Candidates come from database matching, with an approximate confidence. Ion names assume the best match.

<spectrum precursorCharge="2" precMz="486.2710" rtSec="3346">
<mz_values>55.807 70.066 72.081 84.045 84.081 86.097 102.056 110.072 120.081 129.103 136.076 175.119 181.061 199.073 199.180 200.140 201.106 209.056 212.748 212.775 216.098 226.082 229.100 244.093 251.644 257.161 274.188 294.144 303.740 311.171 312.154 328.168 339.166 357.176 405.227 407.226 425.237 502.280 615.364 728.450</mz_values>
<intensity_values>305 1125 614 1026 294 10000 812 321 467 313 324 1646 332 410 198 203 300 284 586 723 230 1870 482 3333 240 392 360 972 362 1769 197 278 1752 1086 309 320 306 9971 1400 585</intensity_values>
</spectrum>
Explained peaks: immonium P 70.066, immonium V 72.081, immonium E-H2O 84.045, immonium L/I 86.097, a1 102.056, y1 175.119, int(PM-CO) 201.106, a2 216.098, b2-H2O 226.082, int(PM) 229.100, b2 244.093, y4(2+) 251.644, y2-NH3 257.161, y2 274.188, int(PMV) 328.168, b3-H2O 339.166, b3 357.176, y3 405.227, y4 502.280, y5 615.364, y6 728.450
Assignment: ENLLPMVR (confidence 99%)
Modifications: none | Elemental formula: C42H74N12O12S | Calculated monoisotopic mass: 970.5270 Da | Precursor mass error: +0.5 ppm | Explained intensity: 81% | Cleavages seen: 6 of 7 | From protein: Fructokinase (FTRO_0070900, A0A3F3H2T3) | Position in protein: 239-246 | Observed mass: 970.527 Da

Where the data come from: Sample species: Fructobacillus tropaeoli. Sample conditions: strain: CRL 2034; material: cell-free extract; medium: MRSf; time: 24 h growth; extract: size-exclusion chromatography selenium peak fraction, trypsin digest. The enzyme used for digestion was trypsin. The peptide ions were fragmented by HCD; the mass spectrometer was Q Exactive HF.